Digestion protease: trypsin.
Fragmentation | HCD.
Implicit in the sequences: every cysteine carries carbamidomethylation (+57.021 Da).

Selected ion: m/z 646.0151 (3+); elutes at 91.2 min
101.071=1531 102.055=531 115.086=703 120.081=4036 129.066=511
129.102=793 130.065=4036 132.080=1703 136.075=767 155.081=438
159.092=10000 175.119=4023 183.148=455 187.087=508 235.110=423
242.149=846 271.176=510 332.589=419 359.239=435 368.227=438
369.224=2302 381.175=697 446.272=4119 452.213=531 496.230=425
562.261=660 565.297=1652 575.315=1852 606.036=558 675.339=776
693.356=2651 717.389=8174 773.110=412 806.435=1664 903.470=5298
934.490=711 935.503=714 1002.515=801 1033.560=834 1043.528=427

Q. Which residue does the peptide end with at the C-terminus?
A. The residue is arginine (R).

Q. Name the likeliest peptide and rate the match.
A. AGPGPEALLQVWAAESALR (confidence 0.99)

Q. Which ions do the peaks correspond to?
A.
101.071	a2
102.055	immonium E
129.066	b2
155.081	internal GP
159.092	immonium W
175.119	y1
242.149	internal LQ
271.176	y2-17
359.239	y3
381.175	internal PGPE
446.272	y4
452.213	internal PGPEA
562.261	b7-18
565.297	internal PGPEAL
575.315	y5
675.339	b8-18
693.356	b8
717.389	y7
806.435	b9
903.470	y8
934.490	b10
1033.560	b11

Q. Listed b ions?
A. b2, b8, b9, b10 and b11.

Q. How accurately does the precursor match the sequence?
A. The m/z should be 646.0144 in theory, so the error is +1.1 ppm.

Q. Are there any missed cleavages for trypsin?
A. Missed sites: 0.